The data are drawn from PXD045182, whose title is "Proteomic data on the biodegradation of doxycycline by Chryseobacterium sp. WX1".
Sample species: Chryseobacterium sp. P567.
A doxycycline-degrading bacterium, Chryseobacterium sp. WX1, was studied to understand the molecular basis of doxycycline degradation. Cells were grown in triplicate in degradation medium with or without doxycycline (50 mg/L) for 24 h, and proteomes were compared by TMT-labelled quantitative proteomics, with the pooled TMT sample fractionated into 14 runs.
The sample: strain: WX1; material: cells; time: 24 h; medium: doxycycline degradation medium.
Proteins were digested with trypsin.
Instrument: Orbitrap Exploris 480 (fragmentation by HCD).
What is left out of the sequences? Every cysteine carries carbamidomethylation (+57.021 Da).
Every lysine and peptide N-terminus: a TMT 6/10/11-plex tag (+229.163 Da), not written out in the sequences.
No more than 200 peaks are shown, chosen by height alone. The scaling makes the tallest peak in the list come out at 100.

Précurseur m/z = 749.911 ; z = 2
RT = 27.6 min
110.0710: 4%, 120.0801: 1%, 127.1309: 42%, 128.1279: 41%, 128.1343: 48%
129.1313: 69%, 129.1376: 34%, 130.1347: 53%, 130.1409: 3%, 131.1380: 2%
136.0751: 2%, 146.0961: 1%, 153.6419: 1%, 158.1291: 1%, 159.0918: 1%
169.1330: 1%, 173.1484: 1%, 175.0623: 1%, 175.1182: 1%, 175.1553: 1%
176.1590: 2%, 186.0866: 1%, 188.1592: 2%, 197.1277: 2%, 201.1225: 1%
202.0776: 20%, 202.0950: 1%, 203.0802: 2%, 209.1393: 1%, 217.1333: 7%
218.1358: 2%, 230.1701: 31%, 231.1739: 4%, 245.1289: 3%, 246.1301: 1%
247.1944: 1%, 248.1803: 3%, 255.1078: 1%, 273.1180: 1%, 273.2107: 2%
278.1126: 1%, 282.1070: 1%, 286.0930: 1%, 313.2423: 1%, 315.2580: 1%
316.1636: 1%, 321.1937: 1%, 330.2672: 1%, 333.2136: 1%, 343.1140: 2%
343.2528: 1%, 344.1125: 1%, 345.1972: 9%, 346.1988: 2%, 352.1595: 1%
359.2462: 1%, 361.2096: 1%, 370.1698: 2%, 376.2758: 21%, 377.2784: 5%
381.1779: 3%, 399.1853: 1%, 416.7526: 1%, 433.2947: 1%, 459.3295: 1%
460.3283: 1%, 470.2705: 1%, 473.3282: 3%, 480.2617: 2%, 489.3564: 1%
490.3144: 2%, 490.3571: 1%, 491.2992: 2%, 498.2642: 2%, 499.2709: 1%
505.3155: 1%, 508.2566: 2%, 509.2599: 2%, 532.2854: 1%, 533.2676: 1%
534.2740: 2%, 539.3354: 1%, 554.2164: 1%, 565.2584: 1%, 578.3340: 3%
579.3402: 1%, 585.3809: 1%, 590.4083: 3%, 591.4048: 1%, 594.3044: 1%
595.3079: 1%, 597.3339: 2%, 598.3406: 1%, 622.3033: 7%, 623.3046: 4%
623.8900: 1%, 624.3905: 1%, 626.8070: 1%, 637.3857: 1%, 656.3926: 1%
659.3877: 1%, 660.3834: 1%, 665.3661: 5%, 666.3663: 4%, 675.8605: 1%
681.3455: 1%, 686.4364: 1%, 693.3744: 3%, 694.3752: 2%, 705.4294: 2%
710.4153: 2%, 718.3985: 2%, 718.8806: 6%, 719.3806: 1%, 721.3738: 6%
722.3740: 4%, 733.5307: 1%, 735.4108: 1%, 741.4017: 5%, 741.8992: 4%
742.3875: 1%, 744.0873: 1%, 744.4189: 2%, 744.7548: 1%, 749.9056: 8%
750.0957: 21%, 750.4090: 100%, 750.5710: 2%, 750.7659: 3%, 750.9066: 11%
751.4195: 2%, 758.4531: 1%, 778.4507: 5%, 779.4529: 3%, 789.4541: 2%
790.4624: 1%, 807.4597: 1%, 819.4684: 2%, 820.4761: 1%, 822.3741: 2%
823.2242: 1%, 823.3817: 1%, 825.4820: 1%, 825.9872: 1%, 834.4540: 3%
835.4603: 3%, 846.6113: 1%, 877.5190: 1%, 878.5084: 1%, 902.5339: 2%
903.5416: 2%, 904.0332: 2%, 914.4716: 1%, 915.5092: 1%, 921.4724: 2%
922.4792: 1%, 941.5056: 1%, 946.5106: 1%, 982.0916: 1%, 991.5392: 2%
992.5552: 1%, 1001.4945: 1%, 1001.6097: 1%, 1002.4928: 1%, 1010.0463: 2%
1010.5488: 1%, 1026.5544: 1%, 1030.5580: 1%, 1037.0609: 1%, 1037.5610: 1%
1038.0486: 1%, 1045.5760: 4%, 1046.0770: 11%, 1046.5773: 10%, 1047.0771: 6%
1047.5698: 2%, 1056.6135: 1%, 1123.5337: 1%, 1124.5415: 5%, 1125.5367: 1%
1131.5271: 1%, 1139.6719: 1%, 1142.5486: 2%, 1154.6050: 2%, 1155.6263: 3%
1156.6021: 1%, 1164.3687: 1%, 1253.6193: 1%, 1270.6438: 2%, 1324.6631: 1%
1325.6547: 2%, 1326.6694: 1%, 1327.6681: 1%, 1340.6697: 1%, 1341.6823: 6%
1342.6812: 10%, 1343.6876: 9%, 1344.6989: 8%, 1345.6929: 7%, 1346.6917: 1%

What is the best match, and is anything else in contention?
* DYNVLSSDK, 99%

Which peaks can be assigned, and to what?
y1 376.2758, y2 491.2992, y3 578.3340, y4 665.3661, y5 778.4507, y6 877.5190, b1 345.1972, b2 508.2566, b3 622.3033, b4 721.3738, b5 834.4540, y1-17 359.2462, a2 480.2617, a3 594.3044, a4 693.3744, precursor-17^2 741.4017, precursor^2 749.9056, Imm-Y 136.0751, tag ion 230.1701, tag reporter 127.1309, tag reporter 128.1279, tag reporter 128.1343, tag reporter 129.1313, tag reporter 129.1376, tag reporter 130.1347, tag reporter 130.1409, tag reporter 131.1380, tag ion iso1 231.1739, b1 iso1 346.1988, y1 iso1 377.2784, b2 iso1 509.2599, y3 iso1 579.3402, b3 iso1 623.3046, y4 iso1 666.3663, a4 iso1 694.3752, b4 iso1 722.3740, precursor-17^2 iso1 741.8992, y5 iso1 779.4529, b5 iso1 835.4603